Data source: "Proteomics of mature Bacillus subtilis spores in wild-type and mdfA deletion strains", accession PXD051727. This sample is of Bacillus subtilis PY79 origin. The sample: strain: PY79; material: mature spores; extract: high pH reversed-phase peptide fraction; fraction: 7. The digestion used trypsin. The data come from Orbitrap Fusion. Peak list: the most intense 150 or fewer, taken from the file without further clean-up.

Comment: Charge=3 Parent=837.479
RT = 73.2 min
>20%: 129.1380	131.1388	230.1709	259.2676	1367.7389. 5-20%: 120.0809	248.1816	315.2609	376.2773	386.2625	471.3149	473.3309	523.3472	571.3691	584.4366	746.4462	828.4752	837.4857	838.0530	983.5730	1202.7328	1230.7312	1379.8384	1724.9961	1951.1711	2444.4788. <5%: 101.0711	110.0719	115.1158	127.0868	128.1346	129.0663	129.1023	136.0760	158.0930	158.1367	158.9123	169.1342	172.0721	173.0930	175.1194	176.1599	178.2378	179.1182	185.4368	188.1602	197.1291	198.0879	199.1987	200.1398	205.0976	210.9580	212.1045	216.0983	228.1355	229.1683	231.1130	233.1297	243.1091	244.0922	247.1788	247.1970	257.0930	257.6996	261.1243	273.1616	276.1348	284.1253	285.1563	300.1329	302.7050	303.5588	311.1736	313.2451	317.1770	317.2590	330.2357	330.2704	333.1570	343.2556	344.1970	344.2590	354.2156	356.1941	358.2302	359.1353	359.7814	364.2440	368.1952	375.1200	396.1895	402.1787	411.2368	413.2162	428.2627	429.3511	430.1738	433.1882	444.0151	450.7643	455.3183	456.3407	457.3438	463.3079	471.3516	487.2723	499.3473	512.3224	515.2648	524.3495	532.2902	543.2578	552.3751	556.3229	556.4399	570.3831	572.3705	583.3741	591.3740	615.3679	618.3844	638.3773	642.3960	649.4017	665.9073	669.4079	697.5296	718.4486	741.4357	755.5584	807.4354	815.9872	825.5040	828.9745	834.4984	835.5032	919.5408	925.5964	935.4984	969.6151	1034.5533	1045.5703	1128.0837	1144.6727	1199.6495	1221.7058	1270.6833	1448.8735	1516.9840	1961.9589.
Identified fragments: 175.1194 is y1; 428.2627 is y4; 556.3229 is y6; 669.4079 is y7; 825.5040 is y9; 983.5730 is y11; 1199.6495 is y13; 1270.6833 is y14; 1367.7389 is y15; 1724.9961 is y16; 919.5408 is y17++; 1951.1711 is y18; 205.0976 is b2; 276.1348 is b3; 333.1570 is b4; 158.0930 is y1-NH3; 354.2156 is y3-NH3; 411.2368 is y4-NH3; 1144.6727 is y22-H2O++; 430.1738 is b5-NH3; 543.2578 is b6-NH3; 837.4857 is precursor+++; 120.0809 is imm F; 230.1709 is whole tag; 128.1346 is reporter ion; 129.1380 is reporter ion; 131.1388 is reporter ion
Suggested sequence: FGAGNILLK(+229.16)PASEGTGVIAGGPVR
Confidence in the match: 99%
Formula: C110[13C]4H189N30[15N]O32
Calculated mass: 2509.4219 Da
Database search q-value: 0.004
Source protein: Small ribosomal subunit protein uS5 (rpsE, P21467)
Protein positions: 89-112
Organism: Bacillus subtilis
Neutral mass: 2509.415 Da
Order not fixed by the main ion series: F1-G2, N5-I6, S12-E13, G14-T15, G16-V17, A19-G20, G21-V23